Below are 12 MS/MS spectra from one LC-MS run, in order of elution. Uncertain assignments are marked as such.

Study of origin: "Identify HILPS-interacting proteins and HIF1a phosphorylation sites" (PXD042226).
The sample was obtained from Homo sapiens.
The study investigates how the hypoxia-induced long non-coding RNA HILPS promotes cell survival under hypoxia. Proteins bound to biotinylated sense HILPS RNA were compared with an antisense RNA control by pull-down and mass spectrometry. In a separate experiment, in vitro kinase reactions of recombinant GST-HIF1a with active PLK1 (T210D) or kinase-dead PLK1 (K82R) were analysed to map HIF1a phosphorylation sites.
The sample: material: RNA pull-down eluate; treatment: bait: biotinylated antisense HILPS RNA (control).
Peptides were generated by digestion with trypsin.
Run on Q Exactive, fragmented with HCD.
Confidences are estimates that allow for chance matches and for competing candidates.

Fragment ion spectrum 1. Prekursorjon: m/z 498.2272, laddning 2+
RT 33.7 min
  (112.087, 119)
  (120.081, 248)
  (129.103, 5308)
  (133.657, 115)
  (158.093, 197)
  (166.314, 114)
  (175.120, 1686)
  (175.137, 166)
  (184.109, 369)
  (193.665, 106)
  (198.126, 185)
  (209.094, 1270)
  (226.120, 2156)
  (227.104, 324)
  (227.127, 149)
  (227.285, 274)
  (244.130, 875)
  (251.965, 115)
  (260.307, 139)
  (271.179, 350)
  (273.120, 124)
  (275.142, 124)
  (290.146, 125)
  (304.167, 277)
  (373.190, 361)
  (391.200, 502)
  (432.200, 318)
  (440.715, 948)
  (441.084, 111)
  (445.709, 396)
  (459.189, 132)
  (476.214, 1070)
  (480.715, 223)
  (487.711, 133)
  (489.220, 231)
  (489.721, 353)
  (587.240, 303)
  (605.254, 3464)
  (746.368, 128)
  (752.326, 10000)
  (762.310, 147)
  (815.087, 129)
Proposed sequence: DKFEE[Carbamidomethyl]DR
Assignment confidence: 75%
Observed mass: 994.440 Da
Identified fragments:
112.087 → imm(R-NH3)
120.081 → imm(F)
158.093 → y1-NH3
175.120 → y1
226.120 → b2-H2O
227.104 → b2-NH3
244.130 → b2
273.120 → y2-NH3
290.146 → y2
373.190 → b3-H2O
391.200 → b3
432.200 → y6-NH3^2
440.715 → y6^2
459.189 → y3-NH3
476.214 → y3
489.220 → precursor-H2O^2
587.240 → y4-H2O
605.254 → y4
752.326 → y5

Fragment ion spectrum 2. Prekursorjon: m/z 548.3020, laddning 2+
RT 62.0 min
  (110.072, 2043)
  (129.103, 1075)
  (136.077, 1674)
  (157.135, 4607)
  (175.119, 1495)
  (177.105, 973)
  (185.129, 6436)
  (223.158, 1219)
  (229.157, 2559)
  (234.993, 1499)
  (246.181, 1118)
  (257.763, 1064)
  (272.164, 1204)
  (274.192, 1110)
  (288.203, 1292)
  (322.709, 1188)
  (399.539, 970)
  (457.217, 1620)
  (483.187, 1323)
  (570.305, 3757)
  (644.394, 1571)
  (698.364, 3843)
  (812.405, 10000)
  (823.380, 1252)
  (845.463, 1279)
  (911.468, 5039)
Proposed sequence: ALVNQLH[Oxidation]ER
Assignment confidence: 75%
Observed mass: 1094.589 Da
Identified fragments:
110.072 → imm(H)
157.135 → a2
175.119 → y1
185.129 → b2
457.217 → y3
570.305 → y4
698.364 → y5
812.405 → y6
911.468 → y7

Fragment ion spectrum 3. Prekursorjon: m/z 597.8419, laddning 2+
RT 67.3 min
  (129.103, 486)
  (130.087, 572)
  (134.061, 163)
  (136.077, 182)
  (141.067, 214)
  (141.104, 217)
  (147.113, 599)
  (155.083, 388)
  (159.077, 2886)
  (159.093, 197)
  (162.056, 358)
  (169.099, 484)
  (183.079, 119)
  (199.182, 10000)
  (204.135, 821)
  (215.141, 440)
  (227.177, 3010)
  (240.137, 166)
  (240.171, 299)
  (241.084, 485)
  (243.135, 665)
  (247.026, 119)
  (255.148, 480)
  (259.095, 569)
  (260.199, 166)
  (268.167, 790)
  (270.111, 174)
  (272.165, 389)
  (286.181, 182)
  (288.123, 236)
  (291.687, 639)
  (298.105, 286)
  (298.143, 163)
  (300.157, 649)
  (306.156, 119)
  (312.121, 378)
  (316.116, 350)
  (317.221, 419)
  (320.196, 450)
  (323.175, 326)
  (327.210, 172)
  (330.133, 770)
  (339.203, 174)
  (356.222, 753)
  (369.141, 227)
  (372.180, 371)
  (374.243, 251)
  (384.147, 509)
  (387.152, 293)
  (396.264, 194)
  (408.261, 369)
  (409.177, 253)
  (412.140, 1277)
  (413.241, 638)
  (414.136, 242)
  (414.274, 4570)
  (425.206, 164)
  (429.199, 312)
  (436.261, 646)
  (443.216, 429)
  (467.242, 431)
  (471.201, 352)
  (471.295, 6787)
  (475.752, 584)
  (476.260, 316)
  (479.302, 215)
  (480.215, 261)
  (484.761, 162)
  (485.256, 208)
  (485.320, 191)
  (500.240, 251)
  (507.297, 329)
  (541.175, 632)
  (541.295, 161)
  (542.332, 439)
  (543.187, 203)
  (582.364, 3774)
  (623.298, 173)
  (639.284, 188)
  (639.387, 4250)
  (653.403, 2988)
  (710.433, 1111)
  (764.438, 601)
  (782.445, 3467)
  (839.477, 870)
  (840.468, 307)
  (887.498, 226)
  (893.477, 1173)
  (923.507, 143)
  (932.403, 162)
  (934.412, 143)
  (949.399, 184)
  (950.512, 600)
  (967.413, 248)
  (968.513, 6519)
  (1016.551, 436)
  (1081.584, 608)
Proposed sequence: none found
Observed mass: 1193.669 Da

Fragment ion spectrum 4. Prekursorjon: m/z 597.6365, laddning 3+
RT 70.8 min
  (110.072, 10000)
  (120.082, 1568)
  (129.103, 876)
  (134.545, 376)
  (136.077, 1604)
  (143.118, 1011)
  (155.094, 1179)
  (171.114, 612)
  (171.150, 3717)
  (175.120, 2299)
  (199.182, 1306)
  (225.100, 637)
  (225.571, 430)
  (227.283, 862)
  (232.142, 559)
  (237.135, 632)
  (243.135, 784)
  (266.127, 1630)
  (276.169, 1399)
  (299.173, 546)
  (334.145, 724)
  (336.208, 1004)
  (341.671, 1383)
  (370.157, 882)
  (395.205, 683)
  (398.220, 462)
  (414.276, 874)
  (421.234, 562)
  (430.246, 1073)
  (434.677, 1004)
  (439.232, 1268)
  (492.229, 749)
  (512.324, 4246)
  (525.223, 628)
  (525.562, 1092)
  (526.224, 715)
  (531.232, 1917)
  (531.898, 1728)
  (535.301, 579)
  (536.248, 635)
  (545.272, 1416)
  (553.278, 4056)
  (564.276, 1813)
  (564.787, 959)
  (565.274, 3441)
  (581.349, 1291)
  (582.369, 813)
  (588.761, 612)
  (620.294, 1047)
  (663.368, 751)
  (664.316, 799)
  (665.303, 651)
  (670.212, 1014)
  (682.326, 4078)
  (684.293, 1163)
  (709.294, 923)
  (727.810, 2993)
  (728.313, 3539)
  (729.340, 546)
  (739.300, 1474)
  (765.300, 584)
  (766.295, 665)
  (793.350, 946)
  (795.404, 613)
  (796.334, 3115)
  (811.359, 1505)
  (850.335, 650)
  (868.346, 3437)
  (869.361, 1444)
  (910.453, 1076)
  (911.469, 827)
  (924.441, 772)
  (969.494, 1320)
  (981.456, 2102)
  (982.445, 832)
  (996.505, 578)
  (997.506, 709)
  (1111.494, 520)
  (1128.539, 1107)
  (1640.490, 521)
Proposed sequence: HQVAVQFADLHDTPGR
Assignment confidence: 99%
Modified residues: none
Chemical formula: C78H119N25O24
Precursor error: +0.9 ppm
Share of listed intensity explained: 33%
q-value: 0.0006
Observed mass: 1789.888 Da
Specificity: one end was not made by the enzyme
Order taken from the database: H1-Q2, V3-V5, T13-P14
Identified fragments:
110.072 → imm(H)
120.082 → imm(F)
175.120 → y1
232.142 → y2
266.127 → b2
299.173 → internal-QVA
334.145 → internal-FAD
341.671 → y6^2
398.220 → y7^2
430.246 → y4
535.301 → b5
545.272 → y5
564.787 → y10^2
620.294 → y11-NH3^2
663.368 → b6
664.316 → y6-H2O
665.303 → y6-NH3
682.326 → y6
795.404 → y7
910.453 → y8
981.456 → y9
996.505 → b9
997.506 → b9 isotope
1128.539 → y10

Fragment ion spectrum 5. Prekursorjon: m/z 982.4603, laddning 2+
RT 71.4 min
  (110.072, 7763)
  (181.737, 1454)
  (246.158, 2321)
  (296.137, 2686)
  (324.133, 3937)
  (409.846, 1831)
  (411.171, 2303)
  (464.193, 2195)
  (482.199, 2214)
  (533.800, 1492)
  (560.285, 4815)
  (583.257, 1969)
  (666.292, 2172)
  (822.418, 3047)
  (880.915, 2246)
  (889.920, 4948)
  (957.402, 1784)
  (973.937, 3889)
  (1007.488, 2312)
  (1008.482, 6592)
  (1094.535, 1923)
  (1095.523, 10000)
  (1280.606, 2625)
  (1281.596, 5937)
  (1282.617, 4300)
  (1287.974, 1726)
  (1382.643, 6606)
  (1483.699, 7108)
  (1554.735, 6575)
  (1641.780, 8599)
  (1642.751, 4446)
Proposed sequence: NAHSATTWSGQ[Deamidated]YVGGAEAR
Assignment confidence: 85%
Modified residues: deamidation on Q11
Chemical formula: C83H122N26O30
Precursor error: +12.2 ppm
Share of listed intensity explained: 72%
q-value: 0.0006
Observed mass: 1962.906 Da
Order taken from the database: N1-A2, G10-Q11, Y12-V13, G14-E17, A18-R19
Identified fragments:
110.072 → imm(H)
246.158 → y2
296.137 → internal-AHS
464.193 → b5-NH3
560.285 → y6
666.292 → b7-NH3
822.418 → y8
880.915 → y17-H2O^2
889.920 → y17^2
973.937 → precursor-NH3^2
1008.482 → y10
1095.523 → y11
1281.596 → y12
1382.643 → y13
1483.699 → y14
1554.735 → y15
1641.780 → y16

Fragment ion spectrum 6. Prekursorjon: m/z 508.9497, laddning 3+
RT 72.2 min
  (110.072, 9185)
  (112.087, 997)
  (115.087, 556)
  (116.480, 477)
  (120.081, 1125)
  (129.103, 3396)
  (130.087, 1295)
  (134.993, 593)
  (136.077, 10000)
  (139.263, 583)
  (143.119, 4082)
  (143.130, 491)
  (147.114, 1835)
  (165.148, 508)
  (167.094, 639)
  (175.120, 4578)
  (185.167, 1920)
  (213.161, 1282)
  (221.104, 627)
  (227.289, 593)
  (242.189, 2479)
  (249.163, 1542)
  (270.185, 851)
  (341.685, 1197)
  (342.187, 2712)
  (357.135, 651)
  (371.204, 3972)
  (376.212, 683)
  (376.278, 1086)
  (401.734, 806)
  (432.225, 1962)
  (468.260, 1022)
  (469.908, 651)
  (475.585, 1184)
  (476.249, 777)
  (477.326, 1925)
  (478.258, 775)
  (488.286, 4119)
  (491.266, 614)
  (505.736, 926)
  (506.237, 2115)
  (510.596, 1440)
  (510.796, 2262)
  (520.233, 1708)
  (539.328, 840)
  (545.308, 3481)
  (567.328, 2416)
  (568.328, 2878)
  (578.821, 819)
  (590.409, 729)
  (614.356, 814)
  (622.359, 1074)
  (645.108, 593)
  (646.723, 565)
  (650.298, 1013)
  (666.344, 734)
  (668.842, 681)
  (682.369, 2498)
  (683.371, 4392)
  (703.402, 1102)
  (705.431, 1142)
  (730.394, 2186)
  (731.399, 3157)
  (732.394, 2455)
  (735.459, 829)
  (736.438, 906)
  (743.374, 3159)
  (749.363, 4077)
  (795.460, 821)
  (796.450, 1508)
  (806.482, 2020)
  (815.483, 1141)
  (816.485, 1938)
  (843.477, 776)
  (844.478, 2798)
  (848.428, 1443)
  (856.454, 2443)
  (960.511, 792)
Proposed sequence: RVDPVYIHLAE[Carbamidomethyl]R
Assignment confidence: 65%
Other contenders: RVDPVYIH[Carbamidomethyl]LAER (10%)
Observed mass: 1523.827 Da
Identified fragments, taking the likeliest candidate:
110.072 → imm(H)
112.087 → imm(R-NH3)
120.081 → b2-NH3^2
136.077 → imm(Y)
175.120 → y1
341.685 → y5^2
371.204 → b3
432.225 → y3
468.260 → b4
545.308 → y4
567.328 → b5
682.369 → y5
730.394 → b6
795.460 → y6
815.483 → a7
843.477 → b7

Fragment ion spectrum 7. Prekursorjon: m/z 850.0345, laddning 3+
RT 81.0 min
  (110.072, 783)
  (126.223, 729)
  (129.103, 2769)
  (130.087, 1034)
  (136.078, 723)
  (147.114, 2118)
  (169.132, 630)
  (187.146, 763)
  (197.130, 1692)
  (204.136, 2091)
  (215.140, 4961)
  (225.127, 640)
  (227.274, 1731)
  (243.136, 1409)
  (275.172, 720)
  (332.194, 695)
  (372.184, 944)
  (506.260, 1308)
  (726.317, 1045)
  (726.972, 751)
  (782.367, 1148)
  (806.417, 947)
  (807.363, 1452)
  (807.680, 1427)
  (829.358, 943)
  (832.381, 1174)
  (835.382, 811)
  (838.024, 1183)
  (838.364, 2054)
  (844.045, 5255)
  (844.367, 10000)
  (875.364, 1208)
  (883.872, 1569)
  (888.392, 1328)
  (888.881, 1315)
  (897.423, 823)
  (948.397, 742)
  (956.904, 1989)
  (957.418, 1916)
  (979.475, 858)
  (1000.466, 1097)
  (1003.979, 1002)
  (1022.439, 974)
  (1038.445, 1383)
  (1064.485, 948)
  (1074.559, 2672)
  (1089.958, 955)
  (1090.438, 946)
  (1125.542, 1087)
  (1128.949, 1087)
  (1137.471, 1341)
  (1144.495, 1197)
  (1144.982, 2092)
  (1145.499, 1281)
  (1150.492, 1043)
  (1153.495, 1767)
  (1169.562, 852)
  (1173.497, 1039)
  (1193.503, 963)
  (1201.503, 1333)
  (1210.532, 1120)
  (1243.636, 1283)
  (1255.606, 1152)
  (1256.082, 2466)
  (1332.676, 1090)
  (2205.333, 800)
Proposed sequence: EIETYHNLLEGGQEDFESSGAGK and a potassium ion in place of a proton (+37.956 Da), position not fixed by the fragments
Assignment confidence: 90%
Observed mass: 2547.082 Da
Identified fragments:
110.072 → imm(H)
129.103 → y1-H2O
130.087 → y1-NH3
136.078 → imm(Y)
147.114 → y1
204.136 → y2
215.140 → a2
225.127 → b2-H2O
243.136 → b2
275.172 → y3
332.194 → y4
372.184 → b3
506.260 → y6
726.317 → y20^3
782.367 → y8
807.363 → b14^2
844.045 → precursor-H2O^3
844.367 → precursor-NH3^3
875.364 → b15-NH3^2
883.872 → b15^2
888.392 → y17^2
948.397 → b16-H2O^2
956.904 → y18^2
957.418 → b16^2
1000.466 → b8
1038.445 → y19^2
1128.949 → b20-NH3^2
1137.471 → b20^2
1144.495 → y21-H2O^2
1144.982 → y21-NH3^2
1153.495 → y21^2
1201.503 → b22^2

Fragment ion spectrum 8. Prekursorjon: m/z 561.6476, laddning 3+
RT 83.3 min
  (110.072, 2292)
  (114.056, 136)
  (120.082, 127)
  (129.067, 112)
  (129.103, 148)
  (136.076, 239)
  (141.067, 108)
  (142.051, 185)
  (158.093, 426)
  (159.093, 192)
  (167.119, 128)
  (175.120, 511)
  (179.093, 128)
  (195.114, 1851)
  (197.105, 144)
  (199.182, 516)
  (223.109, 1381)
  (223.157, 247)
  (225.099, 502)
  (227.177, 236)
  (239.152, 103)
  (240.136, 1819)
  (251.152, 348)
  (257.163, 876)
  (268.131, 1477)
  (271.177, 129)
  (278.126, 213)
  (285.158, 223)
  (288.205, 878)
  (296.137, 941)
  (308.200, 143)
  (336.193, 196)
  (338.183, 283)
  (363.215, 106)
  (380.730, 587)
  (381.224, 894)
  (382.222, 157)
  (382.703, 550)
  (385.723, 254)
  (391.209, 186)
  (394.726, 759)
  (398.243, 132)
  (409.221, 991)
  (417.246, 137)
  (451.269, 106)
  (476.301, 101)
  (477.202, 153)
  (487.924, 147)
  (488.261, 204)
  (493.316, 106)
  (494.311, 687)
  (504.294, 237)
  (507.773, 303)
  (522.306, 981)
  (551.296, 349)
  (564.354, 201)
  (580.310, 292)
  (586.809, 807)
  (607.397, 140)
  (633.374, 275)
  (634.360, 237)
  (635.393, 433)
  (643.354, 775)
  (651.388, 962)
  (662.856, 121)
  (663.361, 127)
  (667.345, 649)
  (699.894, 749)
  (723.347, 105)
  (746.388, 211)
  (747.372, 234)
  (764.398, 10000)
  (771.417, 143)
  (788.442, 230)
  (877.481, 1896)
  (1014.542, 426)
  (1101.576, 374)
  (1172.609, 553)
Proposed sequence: [Carbamyl]-QILIASHLPSYELR
Assignment confidence: 70%
Observed mass: 1681.921 Da
Identified fragments:
110.072 → imm(H)
136.076 → imm(Y)
158.093 → y1-NH3
175.120 → y1
197.105 → internal-SH-CO
199.182 → internal-IL-CO
223.157 → internal-HL-CO
225.099 → internal-SH
227.177 → internal-IL
251.152 → internal-HL
257.163 → a2
268.131 → b2-NH3
271.177 → y2-NH3
278.126 → internal-ASH-H2O
285.158 → b2
288.205 → y2
296.137 → internal-ASH
338.183 → internal-SHL
382.703 → y6^2
394.726 → b7-H2O^2
398.243 → b3
409.221 → internal-IASH
417.246 → y3
451.269 → b8-H2O^2
477.202 → internal-PSYE
493.316 → b4-H2O
507.773 → y8^2
551.296 → y9^2
564.354 → b5-H2O
580.310 → y4
586.809 → y10^2
643.354 → y11^2
651.388 → b6-H2O
667.345 → y5
699.894 → y12^2
746.388 → y6-H2O
747.372 → y6-NH3
764.398 → y6
788.442 → b7-H2O
877.481 → y7
1014.542 → y8
1101.576 → y9
1172.609 → y10

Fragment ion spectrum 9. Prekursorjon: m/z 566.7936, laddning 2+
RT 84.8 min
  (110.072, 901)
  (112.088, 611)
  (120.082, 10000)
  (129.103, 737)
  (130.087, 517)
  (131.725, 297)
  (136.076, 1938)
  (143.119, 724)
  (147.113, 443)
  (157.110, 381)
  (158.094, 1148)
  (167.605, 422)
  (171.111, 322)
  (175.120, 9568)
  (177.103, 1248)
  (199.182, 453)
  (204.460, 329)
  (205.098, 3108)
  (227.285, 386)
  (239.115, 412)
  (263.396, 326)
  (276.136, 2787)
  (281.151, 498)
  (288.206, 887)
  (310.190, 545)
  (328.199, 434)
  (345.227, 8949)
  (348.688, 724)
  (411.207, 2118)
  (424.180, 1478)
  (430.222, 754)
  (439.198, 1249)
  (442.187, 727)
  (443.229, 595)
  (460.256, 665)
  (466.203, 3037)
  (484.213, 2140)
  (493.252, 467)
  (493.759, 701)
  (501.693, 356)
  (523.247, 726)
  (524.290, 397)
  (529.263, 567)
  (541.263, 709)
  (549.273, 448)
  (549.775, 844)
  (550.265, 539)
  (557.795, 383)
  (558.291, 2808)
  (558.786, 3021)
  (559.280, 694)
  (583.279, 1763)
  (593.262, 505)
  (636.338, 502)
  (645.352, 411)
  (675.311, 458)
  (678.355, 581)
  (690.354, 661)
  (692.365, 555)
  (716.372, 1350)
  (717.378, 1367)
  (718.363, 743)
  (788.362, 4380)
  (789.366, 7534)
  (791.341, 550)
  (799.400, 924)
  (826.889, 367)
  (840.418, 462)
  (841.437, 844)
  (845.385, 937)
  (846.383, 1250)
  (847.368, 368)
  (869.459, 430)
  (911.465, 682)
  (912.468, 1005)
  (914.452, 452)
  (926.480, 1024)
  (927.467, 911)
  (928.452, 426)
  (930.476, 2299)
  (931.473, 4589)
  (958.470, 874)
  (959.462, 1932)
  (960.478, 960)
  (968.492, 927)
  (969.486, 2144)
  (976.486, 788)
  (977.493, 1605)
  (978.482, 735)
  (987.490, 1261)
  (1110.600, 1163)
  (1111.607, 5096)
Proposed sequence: FGAYIVDGLR with a sodium ion in place of a proton (+21.982 Da); the site is not settled
Assignment confidence: 90%
Observed mass: 1131.573 Da
Identified fragments:
112.088 → imm(R-NH3)
120.082 → imm(F)
136.076 → imm(Y)
157.110 → y1-H2O
158.094 → y1-NH3
175.120 → y1
177.103 → a2
205.098 → b2
276.136 → b3
288.206 → y2
328.199 → y3-NH3
345.227 → y3
411.207 → a4
439.198 → b4
557.795 → precursor-H2O^2
788.362 → b7
845.385 → b8
911.465 → y8-NH3
930.476 → a9
958.470 → b9
968.492 → y9-NH3

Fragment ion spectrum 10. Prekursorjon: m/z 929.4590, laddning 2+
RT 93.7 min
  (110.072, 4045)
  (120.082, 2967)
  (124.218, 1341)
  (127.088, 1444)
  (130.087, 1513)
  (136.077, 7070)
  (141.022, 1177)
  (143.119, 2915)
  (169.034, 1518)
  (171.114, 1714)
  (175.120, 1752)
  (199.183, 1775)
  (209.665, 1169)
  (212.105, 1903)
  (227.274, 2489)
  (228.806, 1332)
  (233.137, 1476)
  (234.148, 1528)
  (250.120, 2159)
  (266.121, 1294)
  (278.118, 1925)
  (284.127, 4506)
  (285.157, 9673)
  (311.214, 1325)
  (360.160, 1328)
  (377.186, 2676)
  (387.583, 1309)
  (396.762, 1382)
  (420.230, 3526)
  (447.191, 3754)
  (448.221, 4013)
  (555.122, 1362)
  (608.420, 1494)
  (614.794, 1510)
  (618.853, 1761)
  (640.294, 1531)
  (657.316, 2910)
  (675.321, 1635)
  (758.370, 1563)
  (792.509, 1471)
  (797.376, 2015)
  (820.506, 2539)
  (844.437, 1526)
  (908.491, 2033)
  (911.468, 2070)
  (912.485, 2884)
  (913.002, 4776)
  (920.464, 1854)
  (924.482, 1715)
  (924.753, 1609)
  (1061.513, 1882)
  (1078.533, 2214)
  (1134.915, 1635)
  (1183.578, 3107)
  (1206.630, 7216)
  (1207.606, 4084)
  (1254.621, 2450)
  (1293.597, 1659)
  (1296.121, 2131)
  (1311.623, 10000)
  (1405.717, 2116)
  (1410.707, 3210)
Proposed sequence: AVNYVGAGTVEFIM[Carbamidomethyl]DSK
Assignment confidence: 25%
Other contenders: AVNYVGAGTVEFIMD[Carbamidomethyl]SK (25%); AVNYVGAGTVE[Carbamidomethyl]FIMDSK (20%)
Observed mass: 1856.903 Da
Identified fragments, taking the likeliest candidate:
120.082 → imm(F)
130.087 → y1-NH3
136.077 → imm(Y)
143.119 → a2
171.114 → b2
234.148 → y2
285.157 → b3
377.186 → internal-VNY
420.230 → a4
448.221 → b4
797.376 → y6
920.464 → precursor-H2O^2
1061.513 → b11
1183.578 → y10
1254.621 → y11
1293.597 → y12-H2O
1311.623 → y12
1410.707 → y13

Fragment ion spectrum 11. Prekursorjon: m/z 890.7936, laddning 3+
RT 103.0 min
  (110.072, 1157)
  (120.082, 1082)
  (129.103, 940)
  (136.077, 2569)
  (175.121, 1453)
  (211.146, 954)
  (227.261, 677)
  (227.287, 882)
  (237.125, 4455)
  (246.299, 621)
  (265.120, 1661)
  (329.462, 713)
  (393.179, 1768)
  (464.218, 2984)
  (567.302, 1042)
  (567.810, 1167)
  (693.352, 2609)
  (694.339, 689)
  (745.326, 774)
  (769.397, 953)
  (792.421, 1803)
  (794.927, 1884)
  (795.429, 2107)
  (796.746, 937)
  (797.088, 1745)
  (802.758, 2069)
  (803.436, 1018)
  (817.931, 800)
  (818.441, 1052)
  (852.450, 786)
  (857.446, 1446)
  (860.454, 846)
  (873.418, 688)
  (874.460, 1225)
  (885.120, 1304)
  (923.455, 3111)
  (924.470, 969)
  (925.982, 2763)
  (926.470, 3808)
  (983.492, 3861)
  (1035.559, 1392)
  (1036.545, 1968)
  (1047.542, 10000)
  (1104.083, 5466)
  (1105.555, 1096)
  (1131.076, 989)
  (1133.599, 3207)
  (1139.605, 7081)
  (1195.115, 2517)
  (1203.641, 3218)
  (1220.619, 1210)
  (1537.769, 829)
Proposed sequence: TYQAIKDFN[Deamidated]REGLPLMVFANWR
Assignment confidence: 90%
Modified residues: deamidation on N9
Chemical formula: C123H184N32O33S
Precursor error: +6.2 ppm
Share of listed intensity explained: 78%
Observed mass: 2669.359 Da
Order taken from the database: T1-Y2, R10-L13, F18-W21
Identified fragments:
120.082 → imm(F)
136.077 → imm(Y)
175.121 → y1
211.146 → internal-LP
237.125 → a2
265.120 → b2
393.179 → b3
464.218 → b4
567.302 → y9^2
693.352 → y5
769.397 → b13^2
792.421 → y6
794.927 → y13^2
795.429 → y13^2 isotope
802.758 → y20^3
817.931 → b14^2
852.450 → y14^2
874.460 → b15^2
885.120 → precursor-NH3^3
923.455 → y7
925.982 → y15^2
983.492 → y16^2
1036.545 → y8
1047.542 → y17^2
1104.083 → y18^2
1131.076 → y19-NH3^2
1133.599 → y9
1139.605 → y19^2
1195.115 → y20-NH3^2
1203.641 → y20^2
1220.619 → b10-H2O
1537.769 → b13

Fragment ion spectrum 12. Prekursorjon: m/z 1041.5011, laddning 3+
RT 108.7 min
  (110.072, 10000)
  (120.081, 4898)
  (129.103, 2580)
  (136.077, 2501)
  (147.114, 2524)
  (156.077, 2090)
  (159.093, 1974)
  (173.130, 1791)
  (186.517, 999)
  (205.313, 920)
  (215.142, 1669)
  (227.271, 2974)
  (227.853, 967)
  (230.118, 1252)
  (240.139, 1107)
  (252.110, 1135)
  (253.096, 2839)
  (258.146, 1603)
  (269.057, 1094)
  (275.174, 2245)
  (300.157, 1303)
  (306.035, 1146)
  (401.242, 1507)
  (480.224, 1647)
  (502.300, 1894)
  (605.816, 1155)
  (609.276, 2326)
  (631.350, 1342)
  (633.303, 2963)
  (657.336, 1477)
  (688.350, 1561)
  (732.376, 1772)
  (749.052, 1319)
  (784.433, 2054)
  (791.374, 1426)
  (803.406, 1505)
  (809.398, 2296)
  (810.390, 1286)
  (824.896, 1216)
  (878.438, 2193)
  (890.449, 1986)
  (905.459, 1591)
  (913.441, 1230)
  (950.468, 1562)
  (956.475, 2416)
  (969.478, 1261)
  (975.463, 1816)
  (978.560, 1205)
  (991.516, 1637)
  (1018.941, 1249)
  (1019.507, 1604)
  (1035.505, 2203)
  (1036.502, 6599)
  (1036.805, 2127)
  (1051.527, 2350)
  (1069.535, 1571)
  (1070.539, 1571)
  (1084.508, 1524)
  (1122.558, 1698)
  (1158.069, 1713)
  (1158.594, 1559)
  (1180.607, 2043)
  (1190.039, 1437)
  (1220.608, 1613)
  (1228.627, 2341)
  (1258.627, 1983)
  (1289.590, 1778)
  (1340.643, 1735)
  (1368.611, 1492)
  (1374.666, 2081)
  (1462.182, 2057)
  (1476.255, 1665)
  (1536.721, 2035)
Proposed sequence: HNQ[Deamidated]VESIFLSAIDMYGHQFC[Carbamidomethyl]IENLQK
Assignment confidence: 45%
Other contenders: HN[Deamidated]QVESIFLSAIDMYGHQFC[Carbamidomethyl]IENLQK (40%)
Observed mass: 3121.481 Da
Identified fragments, taking the likeliest candidate:
110.072 → imm(H)
120.081 → imm(F)
129.103 → y1-H2O
136.077 → imm(Y)
147.114 → y1
252.110 → b2
258.146 → y2-NH3
275.174 → y2
300.157 → internal-AID
480.224 → b4
502.300 → y4
609.276 → b5
631.350 → y5
791.374 → b7-H2O
975.463 → y16-NH3^2
1035.505 → precursor-H2O^3
1036.502 → b18^2
1051.527 → y8
1069.535 → b9
1070.539 → b9 isotope
1190.039 → b20^2
1536.721 → y12